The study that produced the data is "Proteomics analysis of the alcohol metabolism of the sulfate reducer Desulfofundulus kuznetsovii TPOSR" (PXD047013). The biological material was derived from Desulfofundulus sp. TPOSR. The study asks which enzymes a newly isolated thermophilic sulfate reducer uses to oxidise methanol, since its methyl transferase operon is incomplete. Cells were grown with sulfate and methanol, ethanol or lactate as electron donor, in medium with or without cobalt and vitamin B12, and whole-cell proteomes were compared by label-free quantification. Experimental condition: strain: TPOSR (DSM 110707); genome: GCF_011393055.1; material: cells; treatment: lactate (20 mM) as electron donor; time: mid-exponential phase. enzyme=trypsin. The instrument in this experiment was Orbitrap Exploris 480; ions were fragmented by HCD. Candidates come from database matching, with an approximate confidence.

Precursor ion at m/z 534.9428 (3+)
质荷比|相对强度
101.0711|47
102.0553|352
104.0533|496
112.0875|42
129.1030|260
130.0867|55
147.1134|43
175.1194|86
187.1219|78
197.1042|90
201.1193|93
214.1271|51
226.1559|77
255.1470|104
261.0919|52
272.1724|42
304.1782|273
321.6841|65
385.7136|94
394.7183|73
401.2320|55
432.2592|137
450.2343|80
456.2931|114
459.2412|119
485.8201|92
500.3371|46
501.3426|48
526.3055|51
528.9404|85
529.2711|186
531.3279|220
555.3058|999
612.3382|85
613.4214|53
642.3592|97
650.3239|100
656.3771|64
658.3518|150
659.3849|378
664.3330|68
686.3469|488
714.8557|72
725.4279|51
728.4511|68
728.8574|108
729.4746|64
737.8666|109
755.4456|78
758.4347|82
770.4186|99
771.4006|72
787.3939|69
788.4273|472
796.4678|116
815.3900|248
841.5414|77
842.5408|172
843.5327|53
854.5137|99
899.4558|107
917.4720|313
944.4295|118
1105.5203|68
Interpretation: RFPPGMEEQVREK - 99%
Mods: none; Chemical formula: C69H111N21O21S; Calculated monoisotopic mass: 1601.7984 Da; Precursor error: +5.1 ppm; Explained intensity: 76%; Cleavages seen: 10 of 12; Order taken from the database: R1-F2, P4-G5
Labelled peaks: y1 (147.11) | y3 (432.26) | y4 (531.33) | y5 (659.38) | y6 (788.43) | y6²⁺ (394.72) | y7 (917.47) | y7²⁺ (459.24) | y11²⁺ (650.32) | b2 (304.18) | b3 (401.23) | b3²⁺ (201.12) | b5 (555.31) | b6 (686.35) | b7 (815.39) | b8 (944.43) | b11²⁺ (664.33) | b12²⁺ (728.86) | y1-H2O (129.10) | y1-NH3 (130.09) | y5-NH3 (642.36) | y5-NH3²⁺ (321.68) | y6-H2O (770.42) | y6-NH3 (771.40) | y6-H2O²⁺ (385.71) | y7-H2O (899.46) | y7-H2O²⁺ (450.23) | y12-H2O²⁺ (714.86) | a6 (658.35) | a7 (787.39) | precursor-H2O³⁺ (528.94) | precursor-NH3³⁺ (529.27) | int. ME (261.09) | immonium Q (101.07) | immonium E (102.06) | immonium M (104.05) | immonium R-NH3 (112.09)